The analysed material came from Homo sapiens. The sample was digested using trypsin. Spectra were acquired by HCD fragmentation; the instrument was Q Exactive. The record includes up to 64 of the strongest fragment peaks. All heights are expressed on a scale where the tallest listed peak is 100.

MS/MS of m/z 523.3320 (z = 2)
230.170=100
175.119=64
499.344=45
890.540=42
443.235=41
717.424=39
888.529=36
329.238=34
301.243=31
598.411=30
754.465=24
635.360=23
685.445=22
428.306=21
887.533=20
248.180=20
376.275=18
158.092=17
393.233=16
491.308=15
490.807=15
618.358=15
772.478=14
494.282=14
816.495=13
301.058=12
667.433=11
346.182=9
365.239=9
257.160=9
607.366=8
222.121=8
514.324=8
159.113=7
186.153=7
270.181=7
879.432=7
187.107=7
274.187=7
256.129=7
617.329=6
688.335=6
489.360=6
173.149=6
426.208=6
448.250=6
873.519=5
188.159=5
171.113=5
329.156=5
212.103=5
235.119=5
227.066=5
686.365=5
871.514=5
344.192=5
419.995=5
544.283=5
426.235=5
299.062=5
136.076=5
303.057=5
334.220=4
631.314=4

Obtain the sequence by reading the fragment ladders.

Charge 2+ and m/z 523.3320 put the neutral mass of the precursor at 1044.649 Da.

We read the y series from the C-terminus, starting from water plus a proton (19.018):
y1 175.119: +156.101 = R
y2 274.187: +99.068 = V
y4 448.250: +174.063 = a gap consistent with S + S
y6 618.358: +170.108 = tentatively A + V, or G + L/I, order unknown
y7 717.424: +99.066 = V
Taking the last y ion from MH+ leaves 328.23 = V with the terminal +229.16

b ions in order from the N-terminus, measured from a proton (1.007):
b1 329.238: +328.231 = V with the terminal +229.16
b2 428.306: +99.068 = V
b3 499.344: +71.038 = A
b4 598.411: +99.067 = V
b5 685.445: +87.034 = S
b6 772.478: +87.033 = S
Final b -> MH+ less water: 255.17 = tentatively R + V, order unknown

The matched peptide reads [+229.1629]-VVAVSSVR and has a calculated mass of 1044.649 Da.

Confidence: 99%
What each peak is:
y(1)	175.119
y(2)	274.187
y(4)	448.250
y(6)	618.358
y(7)	717.424
b(1)	329.238
b(2)	428.306
b(3)	499.344
b(4)	598.411
b(5)	685.445
b(6)	772.478
y(1)-NH3	158.092
y(2)-NH3	257.160
y(3)-NH3	344.192
b(5)-H2O	667.433
b(6)-H2O	754.465
a(1)	301.243
precursor-H2O²⁺	514.324
internal VS-CO	159.113
internal VA	171.113
internal VS	187.107
internal VAV	270.181
cleaved tag	230.170